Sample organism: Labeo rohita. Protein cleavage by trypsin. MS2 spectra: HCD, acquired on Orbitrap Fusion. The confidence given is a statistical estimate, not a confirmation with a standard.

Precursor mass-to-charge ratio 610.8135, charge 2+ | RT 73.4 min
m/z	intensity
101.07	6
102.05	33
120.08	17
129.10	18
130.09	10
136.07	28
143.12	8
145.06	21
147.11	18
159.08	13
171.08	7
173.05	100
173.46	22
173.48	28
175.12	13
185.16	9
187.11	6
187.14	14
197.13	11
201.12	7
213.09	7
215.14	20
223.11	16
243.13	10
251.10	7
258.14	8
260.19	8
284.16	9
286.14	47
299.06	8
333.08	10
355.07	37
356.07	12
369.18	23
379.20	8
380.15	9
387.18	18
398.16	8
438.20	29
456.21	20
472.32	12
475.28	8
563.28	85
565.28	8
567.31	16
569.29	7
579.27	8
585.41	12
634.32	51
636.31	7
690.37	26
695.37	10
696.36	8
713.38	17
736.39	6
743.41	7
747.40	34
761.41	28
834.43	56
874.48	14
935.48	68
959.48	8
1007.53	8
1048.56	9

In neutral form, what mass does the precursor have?
Mass (neutral) 1219.612 Da, computed as (m/z − 1.00728) × 2.

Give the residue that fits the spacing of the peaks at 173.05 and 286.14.
Gap: 113.09 | Match: leucine or isoleucine (L/I) | Residue mass: 113.08

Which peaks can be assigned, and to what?
Imm-E 102.05
y1-H2O+ 129.10
y1-NH3+ 130.09
a1+ 145.06
y1+ 147.11
b1+ 173.05
int IT-CO 187.14
int IT-H2O 197.13
int SL 201.12
int IT 215.14
a2+ 258.14
b2+ 286.14
b3-H2O+ 369.18
y3+ 379.20
b3+ 387.18
b4-H2O+ 456.21
y5+ 563.28
b5-H2O+ 569.29
y6+ 634.32
y7+ 747.40
y8+ 834.43
y9+ 935.48
y10+ 1048.56

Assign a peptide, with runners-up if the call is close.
{"(+43.01)-EITSLAPSTMK": "90%"}